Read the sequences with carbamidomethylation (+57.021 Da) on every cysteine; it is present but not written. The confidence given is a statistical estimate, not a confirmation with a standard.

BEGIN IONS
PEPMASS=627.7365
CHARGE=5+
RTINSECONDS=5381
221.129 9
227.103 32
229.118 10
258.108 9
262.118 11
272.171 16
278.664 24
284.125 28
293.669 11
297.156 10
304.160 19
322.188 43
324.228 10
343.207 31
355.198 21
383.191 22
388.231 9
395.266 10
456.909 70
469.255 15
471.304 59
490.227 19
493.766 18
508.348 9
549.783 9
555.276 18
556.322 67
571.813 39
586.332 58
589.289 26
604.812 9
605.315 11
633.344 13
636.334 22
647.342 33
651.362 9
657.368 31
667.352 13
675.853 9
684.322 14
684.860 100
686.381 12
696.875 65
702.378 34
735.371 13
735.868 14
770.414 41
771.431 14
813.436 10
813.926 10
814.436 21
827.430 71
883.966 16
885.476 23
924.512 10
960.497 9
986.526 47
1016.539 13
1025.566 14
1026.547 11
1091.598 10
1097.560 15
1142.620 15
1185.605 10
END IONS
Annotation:
227.103: internal PE
229.118: internal EV
262.118: internal FN
272.171: y2
284.125: internal PEG
293.669: y5(2+)
322.188: b3
343.207: y3
383.191: internal PEGV
456.909: y13(3+)
469.255: b4
471.304: y4
493.766: y9(2+)
555.276: internal PEGVTA
571.813: y11(2+)
586.332: y5
636.334: y12(2+)
647.342: b12(2+)
651.362: b6-H2O
675.853: y13-H2O(2+)
684.860: y13(2+)
696.875: b13(2+)
770.414: b14(2+)
814.436: y7
827.430: b15(2+)
883.966: b16(2+)
885.476: y8
960.497: b9
986.526: y9
1097.560: b10
1142.620: y11
Candidate peptides:
1) AIHFSLGFSHPVVFNLPEGVTAEVDKAPR [strong, 95%]
PTMs: none; Theoretical neutral mass: 3133.6349 Da; Error: +3.6 ppm; From protein: Large ribosomal subunit protein uL6 (rplF, Q1D760)
Likely also present: DAAPAQVLVTNVLVADER/3 at m/z 627.68, with b3 258.108, y2 304.160, y4 490.227, y6 702.378, y9 1016.539

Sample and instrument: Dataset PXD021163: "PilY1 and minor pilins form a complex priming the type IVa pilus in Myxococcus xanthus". Biological source: Myxococcus xanthus DK 1622. The sample was digested using trypsin. Instrument = Q Exactive.